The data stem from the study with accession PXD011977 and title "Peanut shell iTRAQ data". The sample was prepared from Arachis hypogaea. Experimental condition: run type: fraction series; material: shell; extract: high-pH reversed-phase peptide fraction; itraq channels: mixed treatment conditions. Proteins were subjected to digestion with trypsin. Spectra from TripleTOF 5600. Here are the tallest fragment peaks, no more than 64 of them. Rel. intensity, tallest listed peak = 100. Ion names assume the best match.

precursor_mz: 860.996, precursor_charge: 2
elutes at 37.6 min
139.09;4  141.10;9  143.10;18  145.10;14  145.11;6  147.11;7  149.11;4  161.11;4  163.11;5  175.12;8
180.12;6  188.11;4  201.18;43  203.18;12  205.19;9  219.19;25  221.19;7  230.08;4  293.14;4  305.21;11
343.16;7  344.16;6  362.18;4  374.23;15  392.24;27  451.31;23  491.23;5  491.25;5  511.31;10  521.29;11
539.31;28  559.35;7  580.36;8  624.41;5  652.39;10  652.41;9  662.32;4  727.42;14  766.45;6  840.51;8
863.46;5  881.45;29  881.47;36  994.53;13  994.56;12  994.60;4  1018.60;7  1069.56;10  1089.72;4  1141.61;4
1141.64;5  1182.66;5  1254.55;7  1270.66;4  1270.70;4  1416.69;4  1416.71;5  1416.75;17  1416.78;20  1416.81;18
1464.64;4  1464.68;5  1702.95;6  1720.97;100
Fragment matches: 451.31 (y1); 580.36 (y2); 727.42 (y3); 840.51 (y4); 1069.56 (y6); 1182.66 (y7); 392.24 (b1); 539.31 (b2); 652.39 (b3); 766.45 (b4); 881.47 (b5); 994.56 (b6); 1141.61 (b7); 1270.66 (b8); 521.29 (b2-H2O); 863.46 (b5-H2O); 511.31 (a2); 624.41 (a3); 1720.97 (parent); 305.21 (cleaved tag)
Ranking:
1) [+304.2054]-SFINDIFEK[+304.2054] (prob. 99%)
Chemical formula: C66[13C]14H125N17[15N]2O22; Monoisotopic mass: 1719.9657 Da; Intensity explained: 45%; Backbone bonds with an ion: 8 of 8; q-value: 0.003; Specificity: one end was not made by the enzyme; Order taken from the database: none